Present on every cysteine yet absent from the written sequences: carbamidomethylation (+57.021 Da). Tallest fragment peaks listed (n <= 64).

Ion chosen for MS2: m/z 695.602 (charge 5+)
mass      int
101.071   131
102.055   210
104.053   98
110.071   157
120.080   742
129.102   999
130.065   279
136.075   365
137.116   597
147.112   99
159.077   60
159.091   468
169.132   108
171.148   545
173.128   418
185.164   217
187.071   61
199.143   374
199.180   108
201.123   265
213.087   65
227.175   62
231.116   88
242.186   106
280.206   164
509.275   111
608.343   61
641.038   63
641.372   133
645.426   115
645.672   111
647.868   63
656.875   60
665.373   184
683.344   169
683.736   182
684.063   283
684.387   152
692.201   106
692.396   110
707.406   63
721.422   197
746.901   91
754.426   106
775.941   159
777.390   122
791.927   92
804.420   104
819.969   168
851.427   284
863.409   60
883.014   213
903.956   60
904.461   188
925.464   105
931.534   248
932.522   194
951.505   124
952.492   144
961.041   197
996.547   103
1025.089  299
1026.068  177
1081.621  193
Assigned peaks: y(1) at 147.112, y(5) at 645.426, y(13)++ at 707.406, y(14)++ at 775.941, y(16)++ at 883.014, y(18)++ at 961.041, y(18)+++ at 641.038, y(20)++ at 1025.089, y(20)+++ at 683.736, y(21)++ at 1081.621, y(21)+++ at 721.422, b(2) at 199.143, b(12)++ at 656.875, b(22)+++ at 754.426, y(1)-H2O at 129.102, b(9)-NH3 at 996.547, b(12)-H2O++ at 647.868, a(2) at 171.148, prec-NH3^5 at 692.201, Q immonium at 101.071, E immonium at 102.055, H immonium at 110.071, y(18)+++ isotope at 641.372, prec-NH3^5 isotope at 692.396
Peptide: VVLKSKDDQVTVIGAGVTLHEALAAAELLKKEK
Estimated confidence: fairly high
Competing matches: nothing close
Molecular formula: C155H269N41O48 | Bonds covered: 10 of 32 | Organism: Homo sapiens | Stretches of unproven order: L3-V12, G14-A15, G16-V17, T18-L19, E21-A22, L23-L28, L29-E32

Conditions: This one is from Homo sapiens. Recorded for this sample: material: cell lysate; method: SILAC, Q Exactive; silac pair: MCF-10A vs MCF-7. The enzyme used for digestion was trypsin. Spectra were acquired by HCD fragmentation.